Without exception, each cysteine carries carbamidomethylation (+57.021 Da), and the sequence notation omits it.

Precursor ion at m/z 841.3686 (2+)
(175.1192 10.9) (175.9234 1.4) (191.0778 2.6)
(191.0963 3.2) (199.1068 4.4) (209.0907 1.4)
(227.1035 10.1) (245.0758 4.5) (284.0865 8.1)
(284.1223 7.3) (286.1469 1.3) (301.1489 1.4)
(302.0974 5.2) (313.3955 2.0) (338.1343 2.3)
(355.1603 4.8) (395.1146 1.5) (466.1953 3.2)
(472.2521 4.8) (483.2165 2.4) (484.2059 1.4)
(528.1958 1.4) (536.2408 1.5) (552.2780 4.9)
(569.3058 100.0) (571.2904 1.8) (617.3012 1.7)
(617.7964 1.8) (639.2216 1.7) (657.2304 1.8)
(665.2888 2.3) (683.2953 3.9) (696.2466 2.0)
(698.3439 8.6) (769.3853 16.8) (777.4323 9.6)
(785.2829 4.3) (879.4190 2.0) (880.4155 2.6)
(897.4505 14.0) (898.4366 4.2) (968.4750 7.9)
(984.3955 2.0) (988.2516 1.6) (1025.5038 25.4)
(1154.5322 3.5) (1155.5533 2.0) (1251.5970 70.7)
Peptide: EGDEPEGAQAEPPAER [secure]
Monoisotopic mass: 1680.7227 Da
Mass error: -0.0 ppm
Intensity explained: 87%
Bonds covered: 11 of 15
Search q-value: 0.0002
Protein match: Indole-3-glycerol phosphate synthase (SRIMR7_08615, A0ABY3YXV2)
Location: 62-77
Species: Streptomyces rimosus
Neutral mass: 1680.723 Da
Fragment assignments: 175.1192 is y1 | 199.1068 is internal-EP-28 | 209.0907 is internal-EP-18 | 227.1035 is internal-EP | 245.0758 is internal-DE | 284.0865 is b3-18 | 284.1223 is internal-PEG | 286.1469 is y2-18 | 302.0974 is b3 | 355.1603 is internal-PEGA | 472.2521 is y4 | 528.1958 is b5 | 552.2780 is y5-17 | 569.3058 is y5 | 617.3012 is y12-18^2+ | 617.7964 is y12-17^2+ | 639.2216 is b6-18 | 657.2304 is b6 | 696.2466 is b7-18 | 698.3439 is y6 | 769.3853 is y7 | 785.2829 is b8 | 879.4190 is y8-18 | 880.4155 is y8-17 | 897.4505 is y8 | 968.4750 is y9 | 984.3955 is b10 | 1025.5038 is y10 | 1154.5322 is y11 | 1251.5970 is y12

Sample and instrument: The sample was prepared from Streptomyces rimosus subsp. rimosus. Sample details: material: cells. Digestion was done with trypsin. MS instrument: Q Exactive HF. Fragment m/z values are singly charged equivalents where a charge could be assigned, and as recorded otherwise.